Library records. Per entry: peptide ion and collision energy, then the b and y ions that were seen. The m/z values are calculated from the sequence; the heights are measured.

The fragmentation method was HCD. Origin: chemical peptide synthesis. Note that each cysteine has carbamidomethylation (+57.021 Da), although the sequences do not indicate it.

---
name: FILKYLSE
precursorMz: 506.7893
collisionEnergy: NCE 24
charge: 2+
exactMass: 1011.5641
mz_array: [148.06, 235.09, 261.16, 374.24, 433.26, 511.24, 639.33, 665.40, 752.42, 778.49, 865.52]
intensity_array: [11.0, 14.0, 30.0, 3.0, 4.0, 3.0, 12.0, 2.0, 100.0, 12.0, 16.0]
assignment: ["y1+", "y2+", "b2+", "b3+", "y7++", "y4+", "y5+", "b5+", "y6+", "b6+", "b7+"]

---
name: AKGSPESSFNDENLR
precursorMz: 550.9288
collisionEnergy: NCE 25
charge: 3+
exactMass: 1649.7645
mz_array: [175.12, 200.14, 221.13, 285.65, 288.20, 323.66, 329.16, 344.19, 372.68, 380.68, 402.25, 441.25, 446.21, 454.22, 497.73, 503.24, 531.29, 541.25, 560.75, 570.29, 625.27, 646.32, 654.30, 657.32, 744.35, 760.36, 891.42, 907.43, 994.46, 1005.46, 1081.49, 1120.49]
intensity_array: [10.0, 8.0, 2.0, 10.0, 7.0, 5.0, 5.0, 17.0, 5.0, 15.0, 24.0, 5.0, 7.0, 24.0, 6.0, 6.0, 37.0, 4.0, 6.0, 25.0, 2.0, 67.0, 17.0, 18.0, 51.0, 100.0, 18.0, 19.0, 6.0, 3.0, 4.0, 1.0]
assignment: ["y1+", "b2+", "b5++", "b6++", "y2+", "y5++", "b7++", "b4+", "b8++", "y6++", "y3+", "b5+", "b9++", "y7++", "y8++", "b10++", "y4+", "y9++", "b11++", "b6+", "b12++", "y5+", "y11++", "b7+", "b8+", "y6+", "b9+", "y7+", "y8+", "b10+", "y9+", "b11+"]

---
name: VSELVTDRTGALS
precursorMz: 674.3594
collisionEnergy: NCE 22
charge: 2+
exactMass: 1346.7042
mz_array: [106.05, 187.11, 219.13, 290.17, 316.15, 347.19, 429.23, 448.24, 516.79, 528.30, 529.78, 565.30, 581.31, 604.34, 621.84, 624.83, 629.35, 719.37, 744.38, 820.42, 900.48, 919.48, 1001.53, 1032.57, 1058.55, 1129.58, 1161.61, 1242.67, 1248.64]
intensity_array: [2.0, 13.0, 36.0, 3.0, 32.0, 4.0, 66.0, 8.0, 3.0, 41.0, 6.0, 59.0, 13.0, 8.0, 65.0, 7.0, 5.0, 21.0, 3.0, 100.0, 9.0, 55.0, 7.0, 18.0, 5.0, 45.0, 7.0, 1.0, 4.0]
assignment: ["y1+", "b2+", "y2+", "y3+", "b3+", "y4+", "b4+", "y5+", "y10++", "b5+", "b10++", "b11++", "y11++", "y6+", "b12++", "y12++", "b6+", "y7+", "b7+", "y8+", "b8+", "y9+", "b9+", "y10+", "b10+", "b11+", "y11+", "b12+", "y12+"]

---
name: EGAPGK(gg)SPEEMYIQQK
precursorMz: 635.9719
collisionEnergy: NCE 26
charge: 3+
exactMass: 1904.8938
mz_array: [147.11, 187.07, 258.11, 275.17, 340.19, 403.23, 405.71, 516.31, 548.75, 583.28, 614.27, 626.80, 654.32, 679.38, 741.35, 747.87, 776.38, 810.42, 824.90, 860.42, 888.93, 939.46, 967.45, 1068.50, 1096.49, 1165.56, 1252.59]
intensity_array: [4.0, 12.0, 11.0, 4.0, 4.0, 9.0, 4.0, 18.0, 1.0, 17.0, 1.0, 10.0, 2.0, 31.0, 3.0, 3.0, 8.0, 18.0, 100.0, 5.0, 2.0, 14.0, 1.0, 4.0, 1.0, 8.0, 4.0]
assignment: ["y1+", "b2+", "b3+", "y2+", "y5++", "y3+", "y6++", "y4+", "b10++", "y9++", "b11++", "y10++", "b6+", "y5+", "b7+", "y11++", "y12++", "y6+", "y13++", "y14++", "y15++", "y7+", "b9+", "y8+", "b10+", "y9+", "y10+"]

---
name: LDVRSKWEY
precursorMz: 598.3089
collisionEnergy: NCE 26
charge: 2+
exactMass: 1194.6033
mz_array: [182.08, 484.25, 507.77, 699.41, 885.49]
intensity_array: [11.8, 100.0, 47.1, 11.8, 11.8]
assignment: ["y1+", "y7++", "b8++", "b6+", "b7+"]

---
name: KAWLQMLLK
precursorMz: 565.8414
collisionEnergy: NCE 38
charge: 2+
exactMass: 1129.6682
mz_array: [147.11, 200.14, 260.20, 314.18, 373.28, 386.22, 504.32, 627.36, 632.38, 745.46, 758.40, 871.49, 931.54, 1002.58]
intensity_array: [100.0, 25.0, 62.5, 9.4, 31.2, 12.5, 59.3, 50.0, 37.5, 68.7, 62.5, 31.2, 71.9, 68.7]
assignment: ["y1+", "b2+", "y2+", "b5++", "y3+", "b3+", "y4+", "b5+", "y5+", "y6+", "b6+", "b7+", "y7+", "y8+"]

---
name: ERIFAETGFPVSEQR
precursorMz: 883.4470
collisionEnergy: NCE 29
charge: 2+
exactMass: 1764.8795
mz_array: [175.12, 303.18, 818.93, 1051.52, 1463.72]
intensity_array: [33.3, 100.0, 100.0, 33.3, 33.3]
assignment: ["y1+", "y2+", "y14++", "b9+", "b13+"]

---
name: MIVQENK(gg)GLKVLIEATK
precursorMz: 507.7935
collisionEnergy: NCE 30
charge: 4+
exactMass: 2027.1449
mz_array: [147.11, 245.13, 248.16, 281.17, 319.20, 337.71, 344.20, 448.24, 451.29, 472.26, 536.34, 561.32, 562.32, 595.35, 601.30, 633.04, 657.41, 674.41, 714.43, 734.42, 773.48, 778.95, 842.98, 892.52, 901.57, 1071.68]
intensity_array: [24.0, 51.0, 17.0, 4.0, 21.0, 3.0, 8.0, 38.0, 8.0, 3.0, 35.0, 38.0, 28.0, 65.0, 3.0, 7.0, 17.0, 32.0, 30.0, 5.0, 24.0, 100.0, 72.0, 14.0, 5.0, 3.0]
assignment: ["y1+", "b2+", "y2+", "y5++", "y3+", "y6++", "b3+", "y4+", "y8++", "b4+", "y10++", "y5+", "y14+++", "y15+++", "b5+", "y16+++", "y11++", "y6+", "y12++", "b12++", "y7+", "y13++", "y14++", "y15++", "y8+", "y10+"]